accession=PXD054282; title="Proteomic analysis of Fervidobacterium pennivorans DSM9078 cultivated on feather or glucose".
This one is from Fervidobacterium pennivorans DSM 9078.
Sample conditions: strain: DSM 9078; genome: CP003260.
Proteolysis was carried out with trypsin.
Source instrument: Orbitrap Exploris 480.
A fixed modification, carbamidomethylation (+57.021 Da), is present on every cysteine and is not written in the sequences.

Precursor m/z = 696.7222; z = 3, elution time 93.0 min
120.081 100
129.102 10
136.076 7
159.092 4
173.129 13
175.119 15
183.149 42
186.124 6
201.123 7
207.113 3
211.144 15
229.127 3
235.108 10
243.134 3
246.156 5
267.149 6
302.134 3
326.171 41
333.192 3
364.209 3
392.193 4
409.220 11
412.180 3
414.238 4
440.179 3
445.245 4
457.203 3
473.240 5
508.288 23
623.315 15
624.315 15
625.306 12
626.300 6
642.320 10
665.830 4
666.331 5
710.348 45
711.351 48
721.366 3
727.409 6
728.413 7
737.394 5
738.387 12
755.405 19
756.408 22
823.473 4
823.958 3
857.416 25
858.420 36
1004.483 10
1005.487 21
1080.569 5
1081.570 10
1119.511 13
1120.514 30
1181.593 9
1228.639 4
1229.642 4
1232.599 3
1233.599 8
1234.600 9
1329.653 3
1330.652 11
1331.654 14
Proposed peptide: SIIEAAYDLGATRPIALWK (0.60)
Ions assigned: y1-H2O+ = 129.102; imm. Y = 136.076; imm. W = 159.092; a2+ = 173.129; b2+ = 201.123; y2+ = 333.192; b14-NH3++ = 721.366; y15++ = 823.473